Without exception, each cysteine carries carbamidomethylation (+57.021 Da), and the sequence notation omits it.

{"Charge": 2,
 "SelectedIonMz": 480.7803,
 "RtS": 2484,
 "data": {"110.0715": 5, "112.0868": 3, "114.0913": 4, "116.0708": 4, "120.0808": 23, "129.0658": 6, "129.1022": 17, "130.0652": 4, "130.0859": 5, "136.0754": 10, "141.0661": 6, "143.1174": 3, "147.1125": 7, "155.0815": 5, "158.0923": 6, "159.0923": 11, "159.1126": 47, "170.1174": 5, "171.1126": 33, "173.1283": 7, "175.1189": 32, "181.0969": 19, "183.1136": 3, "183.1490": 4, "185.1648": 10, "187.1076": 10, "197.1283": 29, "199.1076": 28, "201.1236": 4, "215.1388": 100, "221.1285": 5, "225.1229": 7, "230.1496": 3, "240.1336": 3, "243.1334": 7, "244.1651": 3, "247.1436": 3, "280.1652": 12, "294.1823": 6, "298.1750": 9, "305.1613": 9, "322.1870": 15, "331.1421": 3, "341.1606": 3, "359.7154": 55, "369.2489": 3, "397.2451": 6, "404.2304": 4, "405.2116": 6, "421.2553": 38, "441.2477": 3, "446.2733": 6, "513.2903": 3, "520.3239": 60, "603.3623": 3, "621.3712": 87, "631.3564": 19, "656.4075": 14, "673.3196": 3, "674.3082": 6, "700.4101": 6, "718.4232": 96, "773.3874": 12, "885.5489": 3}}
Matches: {"ELPTVVFR": "secure, 99%"}
PTMs: none | Formula: C45H73N11O12 | Calculated mass: 959.5440 Da | Error: +2.1 ppm | Share of listed intensity explained: 70% | Bond coverage: 6 of 7 | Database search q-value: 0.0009 | Order taken from the database: E1-L2
Annotated peaks: {"215.14": "a2+", "718.42": "y6+", "621.37": "y5+", "520.32": "y4+", "359.72": "y6++", "421.26": "y3+", "171.11": "internal-PT-CO", "175.12": "y1+", "199.11": "internal-PT", "120.08": "imm(F)", "181.10": "internal-PT-H2O", "322.19": "y2+", "280.17": "internal-PTV-H2O", "298.18": "internal-PTV", "305.16": "y2-NH3+", "173.13": "internal-TV-CO", "243.13": "b2+", "225.12": "b2-H2O+", "158.09": "y1-NH3+", "700.41": "y6-H2O+", "397.25": "internal-PTVV", "404.23": "y3-NH3+", "201.12": "internal-TV", "183.11": "internal-TV-H2O", "603.36": "y5-H2O+", "247.14": "internal-VF", "112.09": "imm(R-NH3)"}

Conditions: Taxon: Homo sapiens. The proteins were cleaved with trypsin. These are HCD spectra acquired on Q Exactive.